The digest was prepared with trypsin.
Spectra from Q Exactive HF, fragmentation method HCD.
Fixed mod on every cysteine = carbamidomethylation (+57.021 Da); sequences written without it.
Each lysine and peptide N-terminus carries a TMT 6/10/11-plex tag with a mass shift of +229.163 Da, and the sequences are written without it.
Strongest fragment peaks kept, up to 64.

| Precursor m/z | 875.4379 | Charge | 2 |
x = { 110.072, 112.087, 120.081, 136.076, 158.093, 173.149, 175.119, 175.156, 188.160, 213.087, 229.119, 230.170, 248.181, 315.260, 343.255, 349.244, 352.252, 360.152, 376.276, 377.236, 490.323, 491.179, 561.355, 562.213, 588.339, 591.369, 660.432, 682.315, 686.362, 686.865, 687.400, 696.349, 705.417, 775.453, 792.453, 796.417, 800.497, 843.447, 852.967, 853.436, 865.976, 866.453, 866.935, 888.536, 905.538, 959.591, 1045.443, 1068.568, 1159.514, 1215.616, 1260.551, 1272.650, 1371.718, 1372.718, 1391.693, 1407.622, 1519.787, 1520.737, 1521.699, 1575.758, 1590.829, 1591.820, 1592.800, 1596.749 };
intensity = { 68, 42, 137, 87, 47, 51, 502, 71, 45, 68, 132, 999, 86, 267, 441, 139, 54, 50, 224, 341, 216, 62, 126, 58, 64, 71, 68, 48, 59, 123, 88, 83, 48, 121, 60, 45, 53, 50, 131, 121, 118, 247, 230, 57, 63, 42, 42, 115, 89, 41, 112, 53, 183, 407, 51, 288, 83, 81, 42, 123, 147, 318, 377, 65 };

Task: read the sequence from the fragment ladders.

Charge 2+ and m/z 875.4379 put the neutral mass of the precursor at 1748.861 Da.

Start at 19.018 (water plus a proton) and follow the y series from the C-terminus:
y1 175.119: +156.101 = R
y? 682.315: +507.196 = a gap, left open
y? 1159.514: +477.199 = a gap, left open
y? 1260.551: +101.037 = T
y? 1407.622: +147.071 = F
Spacing between the final y ion and MH+: 342.25 = L/I with the terminal +229.16

b ladder (N-terminus first), start = proton (1.007):
b1 343.255: +342.248 = L/I with the terminal +229.16
b2 490.323: +147.068 = F
b3 591.369: +101.046 = T
b4 705.417: +114.048 = N
b5 792.453: +87.036 = S
b6 905.538: +113.085 = L/I
b7 1068.568: +163.030 = M(+31.99)
b8 1215.616: +147.048 = F
b9 1272.650: +57.034 = G
b? 1575.758: +303.108 = a gap, left open
Remainder from the last b ion to MH+ minus water: 156.10 = R

Putting the steps together: LFTNSLM[+31.9898]FG{303.108}R. This is not a full sequence. L = Leu or Ile.

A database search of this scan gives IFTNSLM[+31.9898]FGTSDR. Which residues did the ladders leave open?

303.108: TSD, 303.107 by calculation
Peptide mass: 1748.861 Da (calculated).

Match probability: 0.90
Peak identities:
| m/z | ion |
|---|---|
| 112.087 | immonium R-NH3 |
| 120.081 | immonium F |
| 158.093 | y1-NH3 |
| 175.119 | y1 |
| 230.170 | whole tag |
| 315.260 | a1 |
| 343.255 | b1 |
| 360.152 | y3-NH3 |
| 490.323 | b2 |
| 591.369 | b3 |
| 682.315 | y6 |
| 687.400 | b4-H2O |
| 705.417 | b4 |
| 792.453 | b5 |
| 866.935 | parent-NH3(2+) |
| 905.538 | b6 |
| 1068.568 | b7 |
| 1159.514 | y10 |
| 1215.616 | b8 |
| 1260.551 | y11 |
| 1272.650 | b9 |
| 1407.622 | y12 |
| 1575.758 | b12 |